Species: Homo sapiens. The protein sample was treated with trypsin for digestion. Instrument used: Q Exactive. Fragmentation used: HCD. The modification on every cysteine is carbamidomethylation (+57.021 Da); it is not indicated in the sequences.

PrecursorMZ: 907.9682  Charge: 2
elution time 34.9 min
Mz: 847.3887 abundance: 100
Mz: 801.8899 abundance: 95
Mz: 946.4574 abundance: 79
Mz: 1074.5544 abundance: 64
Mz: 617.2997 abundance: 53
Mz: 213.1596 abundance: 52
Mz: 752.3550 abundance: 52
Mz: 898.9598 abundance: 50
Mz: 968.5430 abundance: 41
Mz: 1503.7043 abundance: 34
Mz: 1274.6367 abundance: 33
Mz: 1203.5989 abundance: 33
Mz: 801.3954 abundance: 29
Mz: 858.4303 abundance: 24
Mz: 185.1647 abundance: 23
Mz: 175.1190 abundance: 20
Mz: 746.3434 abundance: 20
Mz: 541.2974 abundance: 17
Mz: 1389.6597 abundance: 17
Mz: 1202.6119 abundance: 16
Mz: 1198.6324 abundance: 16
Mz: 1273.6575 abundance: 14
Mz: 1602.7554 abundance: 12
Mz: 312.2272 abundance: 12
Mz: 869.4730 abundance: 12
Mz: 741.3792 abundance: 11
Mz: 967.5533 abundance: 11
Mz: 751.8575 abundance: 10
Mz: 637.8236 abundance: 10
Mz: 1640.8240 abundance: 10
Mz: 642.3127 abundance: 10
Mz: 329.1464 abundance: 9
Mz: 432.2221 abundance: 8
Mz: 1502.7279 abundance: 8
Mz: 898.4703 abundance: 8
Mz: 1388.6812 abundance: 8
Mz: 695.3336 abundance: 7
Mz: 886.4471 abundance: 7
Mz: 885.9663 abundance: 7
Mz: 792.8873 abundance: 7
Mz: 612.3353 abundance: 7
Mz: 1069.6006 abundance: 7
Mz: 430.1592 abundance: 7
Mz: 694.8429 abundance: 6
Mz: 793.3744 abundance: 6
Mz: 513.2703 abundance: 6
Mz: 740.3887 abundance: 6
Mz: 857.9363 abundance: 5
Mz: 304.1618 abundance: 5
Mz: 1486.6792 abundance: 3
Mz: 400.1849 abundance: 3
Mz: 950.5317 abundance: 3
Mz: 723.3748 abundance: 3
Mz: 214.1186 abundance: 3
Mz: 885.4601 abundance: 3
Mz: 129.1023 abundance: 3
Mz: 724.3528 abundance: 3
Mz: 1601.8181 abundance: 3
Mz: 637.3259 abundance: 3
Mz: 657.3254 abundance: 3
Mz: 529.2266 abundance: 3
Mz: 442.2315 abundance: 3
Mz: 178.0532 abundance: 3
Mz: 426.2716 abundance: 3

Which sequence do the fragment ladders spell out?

For precursor m/z 907.9682 and charge 2+: neutral mass 1813.922 Da.

Start at 19.018 (water plus a proton) and follow the y series from the C-terminus:
y1 175.1190: +156.1012 = R
y2 304.1618: +129.0428 = E
y3 432.2221: +128.0603 = Q
y5 617.2997: +185.0776 = a gap consistent with A + N, or G + Q
y6 746.3434: +129.0437 = E
y7 847.3887: +101.0453 = T
y8 946.4574: +99.0687 = V
y9 1074.5544: +128.0970 = K
y10 1203.5989: +129.0445 = maybe E
y11 1274.6367: +71.0378 = A
y12 1389.6597: +115.0230 = D
y13 1503.7043: +114.0446 = N
Remaining mass between the last y ion and MH+: 311.22 = an unassigned stretch

Here is the b series, read from the N-terminus and starting from a proton (1.007):
b2 213.1596: +212.1523 = a gap consistent with L/I + V
b3 312.2272: +99.0676 = V
b4 426.2716: +114.0444 = N
b5 541.2974: +115.0258 = D
b6 612.3353: +71.0379 = A
b7 741.3792: +129.0439 = maybe E
b8 869.4730: +128.0938 = K
b9 968.5430: +99.0700 = V
b11 1198.6324: +230.0894 = a gap consistent with E + T, or M + V
b? 1640.8240: +442.1916 = an unassigned stretch
Gap between the last b ion and the whole peptide (MH+, less water): 156.09 = R

That gives [gap 212.1523]VNDA[gap 129.0439]KVTE[gap 185.0776]QER; these steps do not settle the rest.

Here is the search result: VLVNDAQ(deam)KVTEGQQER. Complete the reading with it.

The gap of 212.1523 is VL, calculated 212.152.
The gap of 129.0439 is Q(deam), calculated 129.043.
The gap of 185.0776 is GQ, calculated 185.080.
The whole peptide comes to 1813.917 Da, against 1813.922 measured.

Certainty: near certain
Identified fragments:
- 847.3887: y7
- 801.8899: y14 2+
- 946.4574: y8
- 1074.5544: y9
- 617.2997: y5
- 213.1596: b2
- 752.3550: y13 2+
- 898.9598: precursor-H2O 2+
- 968.5430: b9
- 1503.7043: y13
- 1274.6367: y11
- 1203.5989: y10
- 858.4303: y15 2+
- 185.1647: a2
- 175.1190: y1
- 746.3434: y6
- 541.2974: b5
- 1389.6597: y12
- 1198.6324: b11
- 312.2272: b3
- 869.4730: b8
- 741.3792: b7
- 637.8236: y11 2+
- 1640.8240: b15
- 329.1464: internal VND
- 432.2221: y3
- 695.3336: y12 2+
- 792.8873: y14-H2O 2+
- 612.3353: b6
- 430.1592: internal NDAQ(deam)
- 793.3744: y14-NH3 2+
- 304.1618: y2
- 1486.6792: y13-NH3
- 400.1849: internal VNDA
- 950.5317: b9-H2O
- 723.3748: b7-H2O
- 214.1186: internal VN
- 724.3528: b7-NH3
- 442.2315: internal LVND
- 426.2716: b4